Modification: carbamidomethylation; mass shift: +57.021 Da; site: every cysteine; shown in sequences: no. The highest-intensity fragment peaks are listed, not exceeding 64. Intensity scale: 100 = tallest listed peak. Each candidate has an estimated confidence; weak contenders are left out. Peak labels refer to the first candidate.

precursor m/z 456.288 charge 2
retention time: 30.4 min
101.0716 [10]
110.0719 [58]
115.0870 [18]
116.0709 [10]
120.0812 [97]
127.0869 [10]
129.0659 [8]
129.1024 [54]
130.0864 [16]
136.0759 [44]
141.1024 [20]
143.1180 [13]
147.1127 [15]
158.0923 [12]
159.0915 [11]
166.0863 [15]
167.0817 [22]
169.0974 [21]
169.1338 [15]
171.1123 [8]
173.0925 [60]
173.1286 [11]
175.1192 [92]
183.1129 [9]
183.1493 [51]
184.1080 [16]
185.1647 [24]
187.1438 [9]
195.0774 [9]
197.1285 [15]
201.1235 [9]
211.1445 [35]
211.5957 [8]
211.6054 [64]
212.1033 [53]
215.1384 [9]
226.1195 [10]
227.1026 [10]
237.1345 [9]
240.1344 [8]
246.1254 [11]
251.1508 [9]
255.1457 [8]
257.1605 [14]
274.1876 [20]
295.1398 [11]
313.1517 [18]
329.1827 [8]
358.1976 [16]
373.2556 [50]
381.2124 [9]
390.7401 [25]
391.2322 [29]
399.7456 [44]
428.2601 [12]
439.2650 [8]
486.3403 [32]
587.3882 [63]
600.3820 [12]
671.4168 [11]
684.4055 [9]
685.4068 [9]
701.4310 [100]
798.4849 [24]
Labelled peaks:
- 175.1192: y1 +R
- 274.1876: y2 +V
- 373.2556: y3 +V
- 486.3403: y4 +L
- 587.3882: y5 +T
- 701.4310: y6 +N
- 798.4849: y7 +P
- 399.7456: y7++
- 211.1445: b2 +LP
- 158.0923: y1-NH3
- 257.1605: y2-NH3
- 684.4055: y6-NH3
- 390.7401: y7-H2O++
- 391.2322: y7-NH3++
- 183.1493: a2
- 295.1398: internal PNT-H2O
- 313.1517: internal PNT
- 329.1827: internal NTL
Best match: LPNTLVVR
Match confidence: firm
Other candidates: -
Modifications: none
Elemental formula: C41H74N12O11
Share of listed intensity explained: 41%
Bond coverage: 7 of 7
Measured neutral mass: 910.561 Da

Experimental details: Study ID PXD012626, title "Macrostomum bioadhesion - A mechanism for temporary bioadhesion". The analysed material came from Macrostomum lignano. Sample details: strain: DV1. Digestion enzyme: trypsin. Spectra were recorded on Q Exactive using HCD fragmentation.